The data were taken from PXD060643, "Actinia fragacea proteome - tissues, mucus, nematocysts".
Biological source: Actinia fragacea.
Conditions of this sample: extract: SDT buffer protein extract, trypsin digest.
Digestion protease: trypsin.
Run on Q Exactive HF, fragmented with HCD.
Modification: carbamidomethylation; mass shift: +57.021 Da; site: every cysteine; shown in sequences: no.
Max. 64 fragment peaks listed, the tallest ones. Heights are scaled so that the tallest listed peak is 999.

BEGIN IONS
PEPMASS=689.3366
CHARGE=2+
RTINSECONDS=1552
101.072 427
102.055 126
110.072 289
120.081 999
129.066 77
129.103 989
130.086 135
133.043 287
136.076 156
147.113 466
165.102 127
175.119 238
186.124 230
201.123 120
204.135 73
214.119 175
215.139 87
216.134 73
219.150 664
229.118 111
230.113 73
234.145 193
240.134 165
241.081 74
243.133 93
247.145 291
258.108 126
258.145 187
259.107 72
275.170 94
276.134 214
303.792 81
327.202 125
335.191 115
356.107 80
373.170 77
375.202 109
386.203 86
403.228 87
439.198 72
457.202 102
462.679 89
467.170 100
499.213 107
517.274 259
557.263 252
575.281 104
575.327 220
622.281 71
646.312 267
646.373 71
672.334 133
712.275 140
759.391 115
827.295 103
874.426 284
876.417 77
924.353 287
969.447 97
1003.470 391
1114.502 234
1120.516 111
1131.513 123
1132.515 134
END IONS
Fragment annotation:
mz,ion
120.081,imm. F
129.103,y1-H2O+
219.150,a2+
147.113,y1+
101.072,imm. Q
1003.470,y8+
247.145,b2+
874.426,y7+
646.312,y5+
517.274,y4+
557.263,y9-H2O++
1114.502,y9-NH3+
276.134,internal FQ
258.145,y2-NH3+
130.086,y1-NH3+
1132.515,y9+ M+1
258.108,internal QE
102.055,imm. E
1131.513,y9+
201.123,internal DL-CO
759.391,y6+
229.118,internal DL
375.202,b3+
275.170,y2+
243.133,internal LE
215.139,internal LE-CO
403.228,y3+
386.203,y3-NH3+
230.113,internal QE-CO
Top candidate: VFQEDLENQQK
Assignment confidence: 99%
Molecular formula: C59H92N16O22 | Mass error: +1.0 ppm | Cleavages seen: 9 of 10 | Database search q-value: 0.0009 | Protein match: Dystrophin-like (LOC116295253, A0A6P8HTY3)